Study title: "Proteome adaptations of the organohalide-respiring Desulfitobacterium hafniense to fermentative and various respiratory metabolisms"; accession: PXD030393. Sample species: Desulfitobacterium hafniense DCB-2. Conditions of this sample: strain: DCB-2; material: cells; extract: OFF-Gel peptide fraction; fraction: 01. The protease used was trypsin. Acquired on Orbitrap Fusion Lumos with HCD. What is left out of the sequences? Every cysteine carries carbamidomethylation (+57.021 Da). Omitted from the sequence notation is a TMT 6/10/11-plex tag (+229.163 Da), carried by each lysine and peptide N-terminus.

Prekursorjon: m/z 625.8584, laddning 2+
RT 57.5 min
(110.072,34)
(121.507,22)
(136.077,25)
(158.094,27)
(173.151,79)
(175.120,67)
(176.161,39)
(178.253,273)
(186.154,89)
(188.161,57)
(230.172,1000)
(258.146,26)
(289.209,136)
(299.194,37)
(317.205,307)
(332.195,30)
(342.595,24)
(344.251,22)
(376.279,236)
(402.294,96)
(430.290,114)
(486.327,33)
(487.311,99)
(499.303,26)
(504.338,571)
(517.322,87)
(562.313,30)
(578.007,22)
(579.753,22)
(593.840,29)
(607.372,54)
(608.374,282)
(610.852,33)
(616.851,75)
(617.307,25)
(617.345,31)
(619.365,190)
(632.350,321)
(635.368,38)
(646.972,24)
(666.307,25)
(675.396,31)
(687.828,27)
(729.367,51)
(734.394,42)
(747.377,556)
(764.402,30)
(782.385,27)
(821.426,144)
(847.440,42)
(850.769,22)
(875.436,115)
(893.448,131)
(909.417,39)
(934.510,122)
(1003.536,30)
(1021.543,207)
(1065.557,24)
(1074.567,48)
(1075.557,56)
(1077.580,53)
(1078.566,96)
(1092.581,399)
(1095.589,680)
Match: SLSDDQK (prob. 99%)
Monoisotopic mass: 1249.6920 Da
Precursor mass error: +8.2 ppm
Protein: Formate--tetrahydrofolate ligase 2 (fhs2, Q24ZZ8)
Location: 494-500
Neutral mass: 1249.702 Da
Stretches of unproven order: none
Peaks accounted for:
(110.072,34) <?>
(121.507,22) <?>
(136.077,25) <?>
(158.094,27) <?>
(173.151,79) <?>
(175.120,67) <?>
(176.161,39) <?>
(178.253,273) <?>
(186.154,89) <?>
(188.161,57) <?>
(230.172,1000) <whole tag>
(258.146,26) <?>
(289.209,136) <a1>
(299.194,37) <?>
(317.205,307) <b1>
(332.195,30) <?>
(342.595,24) <?>
(344.251,22) <?>
(376.279,236) <y1>
(402.294,96) <a2>
(430.290,114) <b2>
(486.327,33) <y2-18>
(487.311,99) <y2-17>
(499.303,26) <?>
(504.338,571) <y2>
(517.322,87) <b3>
(562.313,30) <?>
(578.007,22) <?>
(579.753,22) <?>
(593.840,29) <?>
(607.372,54) <?>
(608.374,282) <?>
(610.852,33) <?>
(616.851,75) <precursor-18^2>
(617.307,25) <?>
(617.345,31) <precursor-17^2>
(619.365,190) <y3>
(632.350,321) <b4>
(635.368,38) <?>
(646.972,24) <?>
(666.307,25) <?>
(675.396,31) <?>
(687.828,27) <?>
(729.367,51) <b5-18>
(734.394,42) <y4>
(747.377,556) <b5>
(764.402,30) <?>
(782.385,27) <?>
(821.426,144) <y5>
(847.440,42) <a6>
(850.769,22) <?>
(875.436,115) <b6>
(893.448,131) <?>
(909.417,39) <?>
(934.510,122) <y6>
(1003.536,30) <?>
(1021.543,207) <?>
(1065.557,24) <?>
(1074.567,48) <?>
(1075.557,56) <?>
(1077.580,53) <?>
(1078.566,96) <?>
(1092.581,399) <?>
(1095.589,680) <?>